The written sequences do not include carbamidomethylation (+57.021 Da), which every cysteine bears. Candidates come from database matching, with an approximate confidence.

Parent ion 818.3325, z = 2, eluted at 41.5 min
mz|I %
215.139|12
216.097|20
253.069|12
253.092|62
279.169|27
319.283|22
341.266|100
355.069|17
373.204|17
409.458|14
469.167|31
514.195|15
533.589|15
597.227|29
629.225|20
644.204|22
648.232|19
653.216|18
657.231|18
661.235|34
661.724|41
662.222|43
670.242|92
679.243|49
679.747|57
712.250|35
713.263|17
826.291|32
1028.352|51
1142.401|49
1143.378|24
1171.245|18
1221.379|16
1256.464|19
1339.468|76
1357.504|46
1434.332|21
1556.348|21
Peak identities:
670.242 → b12-H2O^2
1339.468 → b12-H2O
253.092 → b2
679.747 → b12^2 13C
1028.352 → b9
679.243 → b12^2
1142.401 → b10
1357.504 → b12
712.250 → b6
826.291 → b7
469.167 → b4
597.227 → b5
279.169 → y2
216.097 → NT internal
1256.464 → b11
215.139 → TI internal
Proposed sequence: HDSEQDNSDNNTIF (confidence 0.99)
Monoisotopic mass: 1634.6445 Da
Precursor error: +3.7 ppm
Bonds covered: 9 of 13
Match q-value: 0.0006
Source protein: RNA-binding protein FUS (FUS, P35637)
Organism: Homo sapiens
Observed mass: 1634.650 Da

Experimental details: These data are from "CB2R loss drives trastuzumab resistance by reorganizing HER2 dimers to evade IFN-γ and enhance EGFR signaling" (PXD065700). This sample is of Homo sapiens origin. Recorded for this sample: strain: HEK293T; material: cells; genotype: HER2 and HA-CB2R overexpression. Proteolysis was carried out with trypsin. Fragmentation was carried out by HCD, with Q Exactive as the instrument.